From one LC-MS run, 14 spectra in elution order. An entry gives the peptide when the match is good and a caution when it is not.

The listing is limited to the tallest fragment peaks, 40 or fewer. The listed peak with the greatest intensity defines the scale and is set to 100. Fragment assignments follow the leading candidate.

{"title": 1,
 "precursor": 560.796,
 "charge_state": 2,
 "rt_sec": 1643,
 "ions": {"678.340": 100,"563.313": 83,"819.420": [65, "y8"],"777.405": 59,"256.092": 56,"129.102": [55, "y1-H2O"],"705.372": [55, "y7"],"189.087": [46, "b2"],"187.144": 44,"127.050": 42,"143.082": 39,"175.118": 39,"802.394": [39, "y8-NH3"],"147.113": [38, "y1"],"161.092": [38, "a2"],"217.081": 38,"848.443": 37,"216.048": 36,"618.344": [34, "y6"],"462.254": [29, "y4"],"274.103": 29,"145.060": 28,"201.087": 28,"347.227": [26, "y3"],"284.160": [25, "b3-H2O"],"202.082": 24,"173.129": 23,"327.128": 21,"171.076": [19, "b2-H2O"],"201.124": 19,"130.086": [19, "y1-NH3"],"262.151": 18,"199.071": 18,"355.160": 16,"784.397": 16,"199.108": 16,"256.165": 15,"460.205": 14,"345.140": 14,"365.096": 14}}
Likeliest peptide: STINSGVDTVK
ID confidence: high, 99%
Precursor neutral mass: 1119.577 Da | Order not fixed by the main ion series: S1-T2, G6-V7, T9-V10

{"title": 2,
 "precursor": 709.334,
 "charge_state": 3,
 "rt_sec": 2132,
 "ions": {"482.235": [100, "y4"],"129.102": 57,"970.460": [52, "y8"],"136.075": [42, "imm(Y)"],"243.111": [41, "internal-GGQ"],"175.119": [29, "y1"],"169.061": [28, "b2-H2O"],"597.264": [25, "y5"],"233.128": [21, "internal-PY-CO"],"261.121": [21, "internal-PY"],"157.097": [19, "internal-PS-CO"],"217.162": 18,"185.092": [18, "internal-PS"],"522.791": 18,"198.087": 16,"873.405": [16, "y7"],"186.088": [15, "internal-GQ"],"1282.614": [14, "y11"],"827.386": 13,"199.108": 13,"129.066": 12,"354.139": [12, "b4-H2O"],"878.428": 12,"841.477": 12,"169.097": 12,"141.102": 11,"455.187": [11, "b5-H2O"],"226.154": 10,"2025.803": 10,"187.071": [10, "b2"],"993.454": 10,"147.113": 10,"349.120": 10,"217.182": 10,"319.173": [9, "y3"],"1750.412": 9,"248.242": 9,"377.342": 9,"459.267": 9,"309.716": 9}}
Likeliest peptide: EGGQTSQRPSQPYIDYGSR
ID confidence: fairly high, 90%
Precursor neutral mass: 2124.980 Da | Order not fixed by the main ion series: E1-G2, G3-R8, P9-Q11, Y13-I14, G17-S18

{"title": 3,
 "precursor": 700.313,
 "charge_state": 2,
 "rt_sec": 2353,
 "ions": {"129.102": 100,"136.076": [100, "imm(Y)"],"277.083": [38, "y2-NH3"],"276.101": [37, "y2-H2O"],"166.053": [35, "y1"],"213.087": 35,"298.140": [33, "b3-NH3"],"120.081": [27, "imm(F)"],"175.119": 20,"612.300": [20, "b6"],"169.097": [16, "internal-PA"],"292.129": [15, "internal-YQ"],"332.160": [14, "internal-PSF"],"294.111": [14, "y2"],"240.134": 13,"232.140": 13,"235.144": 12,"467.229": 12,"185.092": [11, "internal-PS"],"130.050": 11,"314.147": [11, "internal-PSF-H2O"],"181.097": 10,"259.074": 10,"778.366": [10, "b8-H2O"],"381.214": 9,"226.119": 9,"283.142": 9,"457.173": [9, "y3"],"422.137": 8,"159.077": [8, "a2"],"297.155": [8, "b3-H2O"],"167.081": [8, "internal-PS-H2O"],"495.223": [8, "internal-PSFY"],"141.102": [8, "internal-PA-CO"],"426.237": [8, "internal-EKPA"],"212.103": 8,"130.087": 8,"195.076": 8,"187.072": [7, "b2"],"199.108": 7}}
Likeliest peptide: GEKPAEPSFYQM(+15.99)
ID confidence: fairly high, 85%
Alternative assignments: anything else (very low, 15%)
Precursor neutral mass: 1398.611 Da | Order not fixed by the main ion series: G1-E2, K3-E6, P7-F9

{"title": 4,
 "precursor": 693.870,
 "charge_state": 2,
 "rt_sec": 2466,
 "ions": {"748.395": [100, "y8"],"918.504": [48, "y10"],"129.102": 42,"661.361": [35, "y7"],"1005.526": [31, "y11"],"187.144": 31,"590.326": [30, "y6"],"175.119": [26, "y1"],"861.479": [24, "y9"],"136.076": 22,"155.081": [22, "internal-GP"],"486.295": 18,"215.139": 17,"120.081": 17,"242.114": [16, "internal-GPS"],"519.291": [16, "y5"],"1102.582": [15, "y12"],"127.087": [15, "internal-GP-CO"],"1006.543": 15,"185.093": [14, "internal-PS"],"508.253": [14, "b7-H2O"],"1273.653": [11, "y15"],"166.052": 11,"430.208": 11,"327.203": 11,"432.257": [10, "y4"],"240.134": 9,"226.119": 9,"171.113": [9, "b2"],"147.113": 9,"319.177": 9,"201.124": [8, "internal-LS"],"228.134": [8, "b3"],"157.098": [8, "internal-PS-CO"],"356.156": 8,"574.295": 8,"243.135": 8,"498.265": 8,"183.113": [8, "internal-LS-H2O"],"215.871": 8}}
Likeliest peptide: IGGGPSGLSAASGLSR
ID confidence: high, 99%
Precursor neutral mass: 1385.725 Da | Order not fixed by the main ion series: G13-S15

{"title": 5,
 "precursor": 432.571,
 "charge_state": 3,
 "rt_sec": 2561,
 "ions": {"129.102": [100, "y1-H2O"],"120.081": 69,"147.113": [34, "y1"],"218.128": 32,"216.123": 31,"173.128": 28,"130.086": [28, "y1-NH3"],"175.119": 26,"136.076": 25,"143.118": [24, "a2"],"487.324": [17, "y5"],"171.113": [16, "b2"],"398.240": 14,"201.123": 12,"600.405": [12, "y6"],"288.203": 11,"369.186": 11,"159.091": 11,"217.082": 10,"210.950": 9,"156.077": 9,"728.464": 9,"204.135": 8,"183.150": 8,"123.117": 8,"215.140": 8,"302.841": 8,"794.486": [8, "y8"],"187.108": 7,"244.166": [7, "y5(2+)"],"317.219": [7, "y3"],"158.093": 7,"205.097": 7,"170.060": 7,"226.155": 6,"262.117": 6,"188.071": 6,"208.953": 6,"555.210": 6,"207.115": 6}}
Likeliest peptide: IGDSEGHIGLGIK
ID confidence: high, 99%
Precursor neutral mass: 1294.691 Da | Order not fixed by the main ion series: I1-G2, D3-E5, G6-H7, G9-L10, G11-I12

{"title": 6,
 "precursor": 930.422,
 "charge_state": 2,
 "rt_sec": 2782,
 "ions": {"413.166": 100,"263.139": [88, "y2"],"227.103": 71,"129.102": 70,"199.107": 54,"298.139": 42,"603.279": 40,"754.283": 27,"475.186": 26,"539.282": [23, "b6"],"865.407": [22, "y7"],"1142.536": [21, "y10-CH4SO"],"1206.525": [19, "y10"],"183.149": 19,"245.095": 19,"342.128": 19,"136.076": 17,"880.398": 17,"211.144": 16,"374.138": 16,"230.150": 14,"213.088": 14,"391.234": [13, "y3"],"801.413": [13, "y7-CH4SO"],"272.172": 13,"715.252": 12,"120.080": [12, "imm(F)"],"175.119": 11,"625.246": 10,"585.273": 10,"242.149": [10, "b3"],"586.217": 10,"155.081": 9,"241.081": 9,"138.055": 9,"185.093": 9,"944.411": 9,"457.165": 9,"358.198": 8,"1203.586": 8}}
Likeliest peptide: GAIPEADPDEPM(+15.99)ETKPF
ID confidence: fairly high, 90%
Precursor neutral mass: 1858.829 Da | Order not fixed by the main ion series: G1-I3, P4-A6, P8-E10, P11-T14, P16-F17

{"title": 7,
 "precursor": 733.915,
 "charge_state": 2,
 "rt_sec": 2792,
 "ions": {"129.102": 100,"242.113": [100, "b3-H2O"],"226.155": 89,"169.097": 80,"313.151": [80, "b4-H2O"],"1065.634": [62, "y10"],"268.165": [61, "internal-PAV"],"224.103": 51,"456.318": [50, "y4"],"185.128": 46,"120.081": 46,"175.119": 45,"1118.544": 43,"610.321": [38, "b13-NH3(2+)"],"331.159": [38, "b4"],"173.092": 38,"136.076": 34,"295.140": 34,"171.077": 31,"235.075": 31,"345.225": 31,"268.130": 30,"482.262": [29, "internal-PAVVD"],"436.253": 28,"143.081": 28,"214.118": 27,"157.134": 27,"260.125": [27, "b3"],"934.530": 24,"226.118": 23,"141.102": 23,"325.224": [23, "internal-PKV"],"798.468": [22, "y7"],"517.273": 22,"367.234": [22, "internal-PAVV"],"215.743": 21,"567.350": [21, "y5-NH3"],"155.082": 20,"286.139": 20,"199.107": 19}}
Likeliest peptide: ASTAAPAVVDQPKVL
ID confidence: fairly high, 90%
Precursor neutral mass: 1465.815 Da | Order not fixed by the main ion series: A1-T3, P6-V8, V9-Q11, P12-L15

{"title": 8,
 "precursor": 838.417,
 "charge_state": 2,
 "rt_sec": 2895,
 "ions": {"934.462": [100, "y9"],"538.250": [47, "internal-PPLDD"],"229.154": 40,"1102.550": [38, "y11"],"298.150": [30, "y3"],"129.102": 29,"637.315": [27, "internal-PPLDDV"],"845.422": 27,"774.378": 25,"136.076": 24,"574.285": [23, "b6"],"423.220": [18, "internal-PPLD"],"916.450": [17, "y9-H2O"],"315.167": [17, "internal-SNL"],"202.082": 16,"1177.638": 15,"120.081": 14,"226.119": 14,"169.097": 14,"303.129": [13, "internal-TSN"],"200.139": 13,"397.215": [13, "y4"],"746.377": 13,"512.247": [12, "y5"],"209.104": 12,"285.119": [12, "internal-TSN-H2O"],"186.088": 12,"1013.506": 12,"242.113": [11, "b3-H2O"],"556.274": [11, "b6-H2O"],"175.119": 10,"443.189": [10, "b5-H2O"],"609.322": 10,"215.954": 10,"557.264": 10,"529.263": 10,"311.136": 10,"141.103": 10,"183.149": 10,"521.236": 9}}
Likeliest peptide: ASTSNLPAPPLDDVHAA
ID confidence: fairly high, 90%
Precursor neutral mass: 1674.819 Da | Order not fixed by the main ion series: A1-L6, P7-A8, P9-D12, H15-A17

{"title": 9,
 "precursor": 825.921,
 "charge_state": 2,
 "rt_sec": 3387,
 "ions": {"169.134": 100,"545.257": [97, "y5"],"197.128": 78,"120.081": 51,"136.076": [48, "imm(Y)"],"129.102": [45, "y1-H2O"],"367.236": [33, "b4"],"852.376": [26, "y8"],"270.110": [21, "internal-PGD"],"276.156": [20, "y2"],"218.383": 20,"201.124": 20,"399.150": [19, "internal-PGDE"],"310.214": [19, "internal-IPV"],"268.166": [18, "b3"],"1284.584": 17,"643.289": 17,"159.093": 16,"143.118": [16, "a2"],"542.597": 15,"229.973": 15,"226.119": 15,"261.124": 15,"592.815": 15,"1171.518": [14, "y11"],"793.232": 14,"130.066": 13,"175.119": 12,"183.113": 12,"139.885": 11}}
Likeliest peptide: GIPVIGYVGSYPGDEK
ID confidence: fairly high, 90%
Precursor neutral mass: 1649.827 Da | Order not fixed by the main ion series: G1-P3, G6-V8, G9-Y11, P12-D14, E15-K16

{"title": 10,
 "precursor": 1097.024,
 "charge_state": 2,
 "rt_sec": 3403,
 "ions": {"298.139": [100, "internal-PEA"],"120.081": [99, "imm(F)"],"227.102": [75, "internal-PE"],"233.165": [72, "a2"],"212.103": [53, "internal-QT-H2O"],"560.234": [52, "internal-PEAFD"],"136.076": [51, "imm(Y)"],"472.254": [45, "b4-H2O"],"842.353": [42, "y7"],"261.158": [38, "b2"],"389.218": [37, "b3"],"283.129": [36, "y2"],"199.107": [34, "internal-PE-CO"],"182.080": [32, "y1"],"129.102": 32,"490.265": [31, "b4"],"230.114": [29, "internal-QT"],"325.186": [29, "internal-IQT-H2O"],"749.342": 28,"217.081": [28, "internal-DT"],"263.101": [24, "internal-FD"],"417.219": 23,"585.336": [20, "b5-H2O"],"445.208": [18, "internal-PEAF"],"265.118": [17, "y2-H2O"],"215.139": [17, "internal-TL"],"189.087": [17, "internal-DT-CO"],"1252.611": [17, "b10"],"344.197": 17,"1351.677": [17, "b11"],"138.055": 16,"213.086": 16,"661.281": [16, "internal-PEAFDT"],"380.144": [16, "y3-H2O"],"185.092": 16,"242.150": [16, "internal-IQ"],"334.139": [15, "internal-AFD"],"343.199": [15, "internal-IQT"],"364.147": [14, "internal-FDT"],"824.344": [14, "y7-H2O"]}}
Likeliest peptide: FIQTLYEDKNVPEAFDTY
ID confidence: fairly high, 90%
Precursor neutral mass: 2192.033 Da | Order not fixed by the main ion series: F1-I2, L5-N10, P12-D16

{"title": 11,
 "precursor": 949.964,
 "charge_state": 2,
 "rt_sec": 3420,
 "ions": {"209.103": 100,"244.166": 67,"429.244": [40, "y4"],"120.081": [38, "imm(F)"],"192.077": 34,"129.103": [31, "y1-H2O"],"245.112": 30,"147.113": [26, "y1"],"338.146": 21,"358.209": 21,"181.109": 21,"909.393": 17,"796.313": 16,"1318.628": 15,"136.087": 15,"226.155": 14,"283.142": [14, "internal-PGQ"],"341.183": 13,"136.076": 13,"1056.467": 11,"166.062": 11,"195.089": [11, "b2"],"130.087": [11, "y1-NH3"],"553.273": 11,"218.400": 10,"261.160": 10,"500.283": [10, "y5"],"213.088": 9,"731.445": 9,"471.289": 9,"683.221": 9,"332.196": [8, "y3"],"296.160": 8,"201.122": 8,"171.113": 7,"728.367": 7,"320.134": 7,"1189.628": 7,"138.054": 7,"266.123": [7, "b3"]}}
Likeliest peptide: HGAGPNDVQFFLDAPGQK with an M+1 precursor
ID confidence: fairly high, 85%
Alternative assignments: anything else (very low, 15%)
Precursor neutral mass: 1897.913 Da (M+1 peak) | Order not fixed by the main ion series: H1-G2, G4-D13, G16-Q17

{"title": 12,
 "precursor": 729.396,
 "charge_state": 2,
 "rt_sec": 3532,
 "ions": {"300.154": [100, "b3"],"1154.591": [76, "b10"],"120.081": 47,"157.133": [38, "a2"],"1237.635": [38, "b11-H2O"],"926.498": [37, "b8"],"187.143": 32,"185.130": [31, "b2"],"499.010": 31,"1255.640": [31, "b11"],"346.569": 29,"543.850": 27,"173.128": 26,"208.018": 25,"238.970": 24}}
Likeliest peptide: LADLLERDLDTIA
ID confidence: fairly high, 90%
Precursor neutral mass: 1456.777 Da | Order not fixed by the main ion series: L1-A2, L4-D8, L9-D10, I12-A13

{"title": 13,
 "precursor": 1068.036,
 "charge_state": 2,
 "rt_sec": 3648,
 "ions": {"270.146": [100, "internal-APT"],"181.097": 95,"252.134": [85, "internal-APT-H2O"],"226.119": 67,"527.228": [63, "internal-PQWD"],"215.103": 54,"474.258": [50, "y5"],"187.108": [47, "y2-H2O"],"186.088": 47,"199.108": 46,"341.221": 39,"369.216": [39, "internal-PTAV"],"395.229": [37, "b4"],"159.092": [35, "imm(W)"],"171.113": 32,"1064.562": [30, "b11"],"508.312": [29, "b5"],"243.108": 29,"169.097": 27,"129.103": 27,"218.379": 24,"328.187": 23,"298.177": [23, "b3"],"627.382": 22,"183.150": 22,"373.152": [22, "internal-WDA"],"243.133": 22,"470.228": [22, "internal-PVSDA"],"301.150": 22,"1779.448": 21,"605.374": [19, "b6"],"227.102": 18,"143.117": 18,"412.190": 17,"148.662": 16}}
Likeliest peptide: SPLPLPVSDASPQWDAPTAVS
ID confidence: fairly high, 90%
Precursor neutral mass: 2134.057 Da | Order not fixed by the main ion series: S1-L3, V7-S11, P12-A16, P17-S21

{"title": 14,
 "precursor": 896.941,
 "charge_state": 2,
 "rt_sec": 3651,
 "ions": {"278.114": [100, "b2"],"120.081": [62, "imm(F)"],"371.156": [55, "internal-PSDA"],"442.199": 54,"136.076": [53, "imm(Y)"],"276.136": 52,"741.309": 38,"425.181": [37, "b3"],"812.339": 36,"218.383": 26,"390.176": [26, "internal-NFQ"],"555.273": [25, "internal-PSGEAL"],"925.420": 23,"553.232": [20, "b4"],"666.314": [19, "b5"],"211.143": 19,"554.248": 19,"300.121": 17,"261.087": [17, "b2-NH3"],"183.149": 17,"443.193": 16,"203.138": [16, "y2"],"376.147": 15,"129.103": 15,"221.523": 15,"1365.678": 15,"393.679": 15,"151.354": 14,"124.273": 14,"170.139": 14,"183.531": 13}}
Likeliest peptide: YNFQIPSDAPSGEALLA
ID confidence: medium, 70%
Alternative assignments: anything else (very low, 30%)
Precursor neutral mass: 1791.867 Da

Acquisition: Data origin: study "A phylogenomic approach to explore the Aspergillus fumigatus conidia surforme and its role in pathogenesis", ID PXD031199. Enzymatic digestion was performed using trypsin. The instrument was Q Exactive HF.